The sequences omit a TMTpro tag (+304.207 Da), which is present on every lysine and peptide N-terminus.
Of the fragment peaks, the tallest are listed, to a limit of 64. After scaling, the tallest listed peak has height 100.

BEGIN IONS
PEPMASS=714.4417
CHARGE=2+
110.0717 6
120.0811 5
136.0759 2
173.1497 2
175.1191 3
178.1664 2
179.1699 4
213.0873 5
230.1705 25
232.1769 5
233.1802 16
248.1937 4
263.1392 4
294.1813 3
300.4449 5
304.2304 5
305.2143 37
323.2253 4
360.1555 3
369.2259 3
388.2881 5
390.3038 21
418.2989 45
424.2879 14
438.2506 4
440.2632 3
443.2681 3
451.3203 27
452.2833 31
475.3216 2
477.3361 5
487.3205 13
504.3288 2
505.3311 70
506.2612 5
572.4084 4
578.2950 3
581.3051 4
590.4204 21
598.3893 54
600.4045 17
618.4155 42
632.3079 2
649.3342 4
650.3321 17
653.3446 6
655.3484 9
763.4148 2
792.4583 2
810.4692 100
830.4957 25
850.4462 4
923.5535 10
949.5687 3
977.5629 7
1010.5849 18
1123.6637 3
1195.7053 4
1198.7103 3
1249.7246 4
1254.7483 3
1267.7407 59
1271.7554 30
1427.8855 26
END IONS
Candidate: LSLPDFK (prob. 95%)
Chemical formula: C55[13C]14H112N10[15N]4O17 | Matched intensity: 64% | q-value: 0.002 | Species: Homo sapiens | Order not shown by the fragments: P4-D5
Matched peaks: y4 (810.47); b2 (505.33); y2 (598.39); b1 (418.30); b3 (618.42); whole tag (305.21); y1 (451.32); precursor (1427.89); b5 (830.50); a1 (390.30); a3 (590.42); y6 (1010.58); b3-H2O (600.40); b2-H2O (487.32); y5 (923.55); b6 (977.56); a2 (477.34); internal-PD (213.09); immonium F (120.08); a6 (949.57); internal-PDF (360.16); y4-H2O (792.46)

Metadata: Species of origin: Homo sapiens. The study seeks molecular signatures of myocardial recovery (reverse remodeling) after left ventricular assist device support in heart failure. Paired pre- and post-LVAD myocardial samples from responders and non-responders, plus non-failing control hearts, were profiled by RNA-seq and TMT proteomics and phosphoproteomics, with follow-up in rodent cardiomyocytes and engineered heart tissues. The enzyme used for digestion was trypsin. Spectra were acquired on Q Exactive HF-X. Peaks come from MaxQuant's processed lists, in which most multiply charged fragments are given as 1+.